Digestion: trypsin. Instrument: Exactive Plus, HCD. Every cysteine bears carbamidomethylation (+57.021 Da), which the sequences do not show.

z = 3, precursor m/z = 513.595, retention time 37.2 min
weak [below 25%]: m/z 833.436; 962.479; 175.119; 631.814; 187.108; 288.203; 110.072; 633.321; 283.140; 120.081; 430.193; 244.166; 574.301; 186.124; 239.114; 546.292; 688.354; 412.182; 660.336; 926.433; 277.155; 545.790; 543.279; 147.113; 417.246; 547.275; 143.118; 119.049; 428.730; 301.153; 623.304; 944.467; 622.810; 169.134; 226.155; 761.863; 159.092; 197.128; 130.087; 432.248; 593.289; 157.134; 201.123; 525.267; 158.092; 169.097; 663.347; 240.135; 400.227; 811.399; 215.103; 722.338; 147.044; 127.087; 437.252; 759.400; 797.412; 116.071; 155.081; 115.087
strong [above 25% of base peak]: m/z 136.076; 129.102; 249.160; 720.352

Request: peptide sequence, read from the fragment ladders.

Precursor m/z = 513.595, charge = 3+, neutral mass = 1537.763 Da.

y ladder, read from the C-terminal end, beginning with water plus a proton (19.018):
y1 175.119: +156.101 = R
y2 288.203: +113.084 = L/I
y3 417.246: +129.043 = E
y4 546.292: +129.046 = E
y5 633.321: +87.029 = S
y6 720.352: +87.031 = S
y7 833.436: +113.084 = L/I
y8 962.479: +129.043 = E
Intact peptide (MH+) less the final y ion: 576.29 = unidentified residues

The steps fix <576.29>ELSSEELR, where a mass stands for residues that they leave open. Each L may be isoleucine.

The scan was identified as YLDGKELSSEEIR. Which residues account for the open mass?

The gap of 576.29 is YLDGK, calculated 576.291.
Calculated mass 1537.762 Da; observed 1537.763 Da.

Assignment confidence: 0.99
Annotated peaks: 136.076 is imm. Y, 158.092 is y(1)-NH3, 175.119 is y(1), 186.124 is internal GK, 201.123 is internal LS, 249.160 is a(2), 277.155 is b(2), 288.203 is y(2), 301.153 is internal DGK, 417.246 is y(3), 430.193 is internal DGKE, 545.790 is y(9)^2, 546.292 is y(4), 574.301 is y(10)^2, 622.810 is y(11)-H2O^2, 623.304 is y(11)-NH3^2, 631.814 is y(11)^2, 633.321 is y(5), 688.354 is y(12)^2, 720.352 is y(6), 833.436 is y(7), 944.467 is y(8)-H2O, 962.479 is y(8)